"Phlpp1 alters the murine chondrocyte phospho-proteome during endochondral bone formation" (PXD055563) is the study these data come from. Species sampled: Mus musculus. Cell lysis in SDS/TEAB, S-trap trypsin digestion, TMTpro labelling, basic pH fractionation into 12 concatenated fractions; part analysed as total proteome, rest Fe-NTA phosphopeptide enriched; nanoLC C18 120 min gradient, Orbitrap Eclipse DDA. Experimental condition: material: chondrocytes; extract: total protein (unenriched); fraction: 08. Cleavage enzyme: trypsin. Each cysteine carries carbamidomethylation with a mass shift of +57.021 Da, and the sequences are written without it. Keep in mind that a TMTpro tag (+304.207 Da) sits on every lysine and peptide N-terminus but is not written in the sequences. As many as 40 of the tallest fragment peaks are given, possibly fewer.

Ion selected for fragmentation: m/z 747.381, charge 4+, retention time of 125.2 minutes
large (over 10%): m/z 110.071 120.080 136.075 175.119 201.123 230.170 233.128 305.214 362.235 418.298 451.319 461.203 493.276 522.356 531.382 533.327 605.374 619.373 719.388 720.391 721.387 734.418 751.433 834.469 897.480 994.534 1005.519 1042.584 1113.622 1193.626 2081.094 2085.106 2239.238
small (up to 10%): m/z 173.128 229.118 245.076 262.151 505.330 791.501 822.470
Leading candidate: GMLDIGDESLTDLEAQPYEAVFLR
How sure: 90%
Other contenders: none in contention
Monoisotopic mass: 2985.4966 Da
Intensity explained: 53%
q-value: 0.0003
From protein: Endoplasmic reticulum protein SC65 (P3h4, Q8K2B0)
Precursor neutral mass: 2985.495 Da
Residues whose order the peaks leave open: L3-D4, G6-E14, A15-Q16, A20-L23
Ion assignments: [(120.08, "immonium F"), (136.08, "immonium Y"), (173.13, "SL-CO internal"), (175.12, "y(1)"), (201.12, "SL internal"), (229.12, "LD internal"), (245.08, "DE internal"), (305.21, "intact tag"), (362.24, "b(1)"), (461.20, "PYEA internal"), (493.28, "b(2)"), (605.37, "y(5)"), (721.39, "b(4)"), (734.42, "y(6)"), (834.47, "b(5)"), (897.48, "y(7)"), (994.53, "y(8)"), (1193.63, "y(10)")]